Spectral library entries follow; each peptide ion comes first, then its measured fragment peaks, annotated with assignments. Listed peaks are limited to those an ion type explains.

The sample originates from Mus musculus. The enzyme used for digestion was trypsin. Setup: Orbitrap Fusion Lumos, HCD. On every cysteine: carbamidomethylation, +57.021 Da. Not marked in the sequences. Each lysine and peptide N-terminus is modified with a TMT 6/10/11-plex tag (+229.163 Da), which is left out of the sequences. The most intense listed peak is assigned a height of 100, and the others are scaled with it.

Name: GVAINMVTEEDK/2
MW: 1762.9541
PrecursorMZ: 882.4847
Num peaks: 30
230.170 97 cleaved tag
287.192 32 b1
358.265 38 a2
376.276 100 y1
386.260 55 b2
429.302 14 a3
457.297 85 b3
491.303 20 y2
542.386 15 a4
570.381 48 b4
620.345 24 y3
684.424 78 b5
749.387 18 y4
787.469 17 a6
815.464 56 b6
850.435 49 y5
873.478 12 precursor-H2O++
873.972 16 precursor-NH3++
886.538 9 a7
914.532 39 b7
949.503 26 y6
1015.579 17 b8
1080.543 21 y7
1144.623 15 b9
1177.558 7 y8-NH3
1194.585 42 y8
1273.664 15 b10
1307.670 23 y9
1378.704 24 y10
1388.691 33 b11
Match confidence: 99%

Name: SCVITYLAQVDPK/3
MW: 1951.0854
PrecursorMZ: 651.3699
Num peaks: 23
136.076 29 Y immonium
200.103 4 internal AQ
230.170 9 cleaved tag
237.168 5 y2++
376.276 15 y1
473.328 100 y2
477.232 10 b2
548.306 5 a3
576.301 27 b3
588.355 11 y3
661.390 3 a4
687.423 5 y4
689.385 22 b4
772.422 39 b5-H2O
790.432 40 b5
798.455 2 y5-NH3
815.482 3 y5
886.519 3 y6
925.500 6 a6
935.484 14 b6-H2O
953.495 28 b6
1066.579 10 b7
1137.615 6 b8
Match confidence: 99%

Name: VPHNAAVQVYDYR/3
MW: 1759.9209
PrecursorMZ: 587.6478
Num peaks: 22
136.076 16 Y immonium
175.119 15 y1
200.139 13 internal VQ-CO
228.134 14 internal VQ
230.170 21 cleaved tag
282.179 53 b3++
301.244 9 a1
321.156 10 y2-NH3
329.239 54 b1
338.182 98 y2
339.200 100 b4++
374.719 62 b5++
410.238 26 b6++
426.291 25 b2
563.350 28 b3
616.273 9 y4
715.341 15 y5
826.377 10 y6-NH3
843.399 20 y6
942.468 22 y7
1013.504 13 y8
1014.508 16 y8 iso1
Match confidence: 99%

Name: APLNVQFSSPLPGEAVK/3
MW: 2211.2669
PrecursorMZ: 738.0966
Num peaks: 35
120.081 13 F immonium
155.081 7 internal PG
183.149 9 internal PL-CO
211.144 4 internal PL
228.134 5 internal LN
230.170 15 cleaved tag
273.213 4 a1
284.124 12 internal PGE
301.207 18 b1
325.187 4 internal PLN
355.161 13 internal PGEA
376.276 39 y1
415.253 16 y6++
475.344 22 y2
511.344 18 b3
546.382 28 y3
597.392 6 a4
625.387 96 b4
675.424 12 y4
696.461 12 a5
724.456 44 b5
732.445 33 y5
824.519 6 a6
829.498 100 y6
852.514 47 b6
942.581 6 y7
971.587 5 a7
999.582 12 b7
1039.635 24 y8
1068.605 4 b8-H2O
1086.614 11 b8
1126.665 4 y9
1145.651 4 a9
1155.635 15 b9-H2O
1173.645 11 b9
Match confidence: 99%

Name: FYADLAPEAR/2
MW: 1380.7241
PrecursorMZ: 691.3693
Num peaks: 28
136.076 9 Y immonium
158.092 6 y1-NH3
175.119 28 y1
199.108 6 internal PE-CO
227.103 14 internal PE
229.130 7 y2-NH3
230.170 57 cleaved tag
246.156 54 y2
298.140 10 internal APE
349.244 19 a1
350.135 5 internal YAD
377.239 26 b1
455.225 24 y4-NH3
472.252 13 y4
512.307 7 a2
526.262 5 y5-NH3
540.302 15 b2
543.289 9 y5
611.339 9 b3
656.373 70 y6
726.366 100 b4
771.399 9 y7
811.454 6 a5
839.450 46 b5
842.436 13 y8
910.486 45 b6
1005.499 31 y9
1136.581 10 b8
Match confidence: 99%